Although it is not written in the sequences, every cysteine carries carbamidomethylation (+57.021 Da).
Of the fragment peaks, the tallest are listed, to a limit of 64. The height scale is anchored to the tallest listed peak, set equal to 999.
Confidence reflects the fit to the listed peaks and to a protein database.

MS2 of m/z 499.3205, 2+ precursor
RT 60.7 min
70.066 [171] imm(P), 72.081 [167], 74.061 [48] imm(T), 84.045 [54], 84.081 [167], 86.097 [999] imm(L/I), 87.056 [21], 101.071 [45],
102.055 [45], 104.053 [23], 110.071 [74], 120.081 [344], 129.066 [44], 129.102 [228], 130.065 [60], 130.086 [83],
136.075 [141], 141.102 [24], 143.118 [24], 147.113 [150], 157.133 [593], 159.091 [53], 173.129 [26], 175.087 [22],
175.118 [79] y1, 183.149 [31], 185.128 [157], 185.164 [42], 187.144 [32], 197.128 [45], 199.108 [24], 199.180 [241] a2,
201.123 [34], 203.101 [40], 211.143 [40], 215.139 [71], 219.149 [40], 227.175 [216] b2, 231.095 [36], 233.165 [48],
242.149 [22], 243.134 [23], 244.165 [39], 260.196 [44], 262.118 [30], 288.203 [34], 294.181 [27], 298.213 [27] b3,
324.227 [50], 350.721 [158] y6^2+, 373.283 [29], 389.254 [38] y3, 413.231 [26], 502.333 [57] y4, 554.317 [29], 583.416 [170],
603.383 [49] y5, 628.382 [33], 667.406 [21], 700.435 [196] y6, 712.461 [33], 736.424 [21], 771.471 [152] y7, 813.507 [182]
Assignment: LLAPTLITR
ID confidence: probable
Modifications: none
Molecular formula: C46H84N12O12
Share of listed intensity explained: 39%
Cleavages seen: 6 of 8
Apparently also in the isolation window: AITEPLLLK [z=2] - y1 147.11, b2 185.13, y2 260.20, y3 373.28, y5 583.42, y6 712.46, y7 813.51

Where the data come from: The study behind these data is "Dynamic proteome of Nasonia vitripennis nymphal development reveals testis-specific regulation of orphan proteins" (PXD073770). The origin of the sample is Nasonia vitripennis. The digesting enzyme was trypsin. MS/MS acquired on Q Exactive HF.